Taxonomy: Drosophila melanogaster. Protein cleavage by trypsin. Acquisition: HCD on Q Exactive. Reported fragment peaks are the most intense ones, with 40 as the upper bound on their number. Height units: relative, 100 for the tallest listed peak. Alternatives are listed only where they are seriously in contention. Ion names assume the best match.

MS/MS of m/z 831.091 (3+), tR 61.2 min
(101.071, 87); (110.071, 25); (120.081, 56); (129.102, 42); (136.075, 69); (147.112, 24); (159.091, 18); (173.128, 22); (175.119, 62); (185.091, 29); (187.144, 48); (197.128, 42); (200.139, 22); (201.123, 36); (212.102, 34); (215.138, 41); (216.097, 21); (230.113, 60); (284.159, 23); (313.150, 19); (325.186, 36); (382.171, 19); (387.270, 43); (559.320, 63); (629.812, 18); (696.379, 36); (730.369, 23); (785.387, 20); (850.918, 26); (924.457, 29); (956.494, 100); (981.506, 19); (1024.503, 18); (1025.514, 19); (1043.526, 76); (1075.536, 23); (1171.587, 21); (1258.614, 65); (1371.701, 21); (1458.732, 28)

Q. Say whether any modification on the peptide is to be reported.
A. No, none to report.

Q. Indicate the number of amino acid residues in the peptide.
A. Residue count: 22.

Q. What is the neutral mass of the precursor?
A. 2490.251 Da. Working: subtract the proton mass 1.00728 from the m/z, then multiply by 3.

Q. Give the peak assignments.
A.
175.119	y1
387.270	y3
559.320	y5
696.379	y6
956.494	y8
1043.526	y9
1171.587	y10
1258.614	y11
629.812	y11^2
1371.701	y12
1458.732	y13
850.918	y15^2
924.457	y16^2
1024.503	y18^2
215.138	b2
1025.514	y9-H2O
785.387	y14-NH3^2
197.128	b2-H2O
325.186	b3-H2O
187.144	a2
173.128	internal-SL-CO
185.091	internal-SP
201.123	internal-SL
212.102	internal-TQ-H2O
216.097	internal-QS
230.113	internal-TQ
313.150	internal-QSP
101.071	Q immonium
110.071	H immonium
120.081	F immonium
136.075	Y immonium

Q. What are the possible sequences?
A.
1) ITQTSLFNQSLSQSPYHGDIVR: 99%

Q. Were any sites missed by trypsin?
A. Zero.

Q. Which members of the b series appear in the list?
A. b2.

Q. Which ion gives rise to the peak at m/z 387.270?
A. The identity of the m/z 387.270 peak is y3: the last 3 residues (IVR), charge 1+.

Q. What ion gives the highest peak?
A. m/z 956.494 is y8: the last 8 residues (PYHGDIVR), charge 1+.